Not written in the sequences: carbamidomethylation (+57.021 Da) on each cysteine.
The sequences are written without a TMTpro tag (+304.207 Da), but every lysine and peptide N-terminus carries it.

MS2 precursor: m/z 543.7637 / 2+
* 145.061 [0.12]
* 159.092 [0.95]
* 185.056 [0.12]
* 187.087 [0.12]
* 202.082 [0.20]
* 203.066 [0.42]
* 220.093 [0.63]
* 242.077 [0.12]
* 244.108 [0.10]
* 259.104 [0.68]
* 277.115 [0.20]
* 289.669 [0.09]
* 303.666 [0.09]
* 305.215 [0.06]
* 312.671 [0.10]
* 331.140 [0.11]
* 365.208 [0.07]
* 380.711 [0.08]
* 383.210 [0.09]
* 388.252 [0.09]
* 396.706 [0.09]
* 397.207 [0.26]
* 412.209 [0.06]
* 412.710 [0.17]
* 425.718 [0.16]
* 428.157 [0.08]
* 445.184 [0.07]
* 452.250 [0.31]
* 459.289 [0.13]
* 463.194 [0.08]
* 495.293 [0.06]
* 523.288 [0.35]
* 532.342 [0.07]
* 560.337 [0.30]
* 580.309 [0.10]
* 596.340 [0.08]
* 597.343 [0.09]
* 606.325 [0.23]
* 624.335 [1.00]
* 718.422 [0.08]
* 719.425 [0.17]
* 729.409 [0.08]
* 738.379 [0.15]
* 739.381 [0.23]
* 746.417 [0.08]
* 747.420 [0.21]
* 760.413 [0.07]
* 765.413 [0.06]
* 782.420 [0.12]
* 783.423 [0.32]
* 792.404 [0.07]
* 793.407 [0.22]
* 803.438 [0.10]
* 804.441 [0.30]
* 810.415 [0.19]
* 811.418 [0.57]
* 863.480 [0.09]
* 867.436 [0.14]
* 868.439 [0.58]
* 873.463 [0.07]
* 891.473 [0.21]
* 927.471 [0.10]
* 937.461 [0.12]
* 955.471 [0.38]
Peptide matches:
1. M[+15.9949]ATWGSN 0.99
Formula: C40[13C]7H72N10[15N]2O15S
Calculated mass: 1085.5136 Da
Error: -0.7 ppm
Explained intensity: 53%
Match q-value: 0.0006
Neutral mass: 1085.513 Da
Order taken from the database: S6-N7
Matched peaks: y2 220.093 | y3 277.115 | y4 463.194 | b1 452.250 | b2 523.288 | b3 624.335 | b4 810.415 | b5 867.436 | y2-H2O 202.082 | y2-NH3 203.066 | y3-H2O 259.104 | y4-H2O 445.184 | b2-CH4SO 459.289 | b3-CH4SO 560.337 | b3-H2O 606.325 | b4-CH4SO 746.417 | b4-H2O 792.404 | b5-CH4SO 803.438 | a2 495.293 | a3 596.340 | a4 782.420 | internal GS 145.061 | internal WG 244.108 | internal WGS 331.140 | Imm-W 159.092 | intact tag 305.215

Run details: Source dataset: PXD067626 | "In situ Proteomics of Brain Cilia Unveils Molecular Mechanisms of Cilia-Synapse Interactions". This one is from Mus musculus. Streptavidin bead enrichment of biotinylated proteins, on-bead trypsin digestion, TMTpro labelling, pooling, high-pH reversed-phase fractionation (6 or 12 fractions); nanoLC on Accucore C18 with FAIMS on Orbitrap Exploris 480 or Ascend, HCD MS2. Sample conditions: extract: streptavidin-enriched biotinylated proteins; fraction: fraction 6. The sample was digested using trypsin. Ion dissociation was performed by HCD.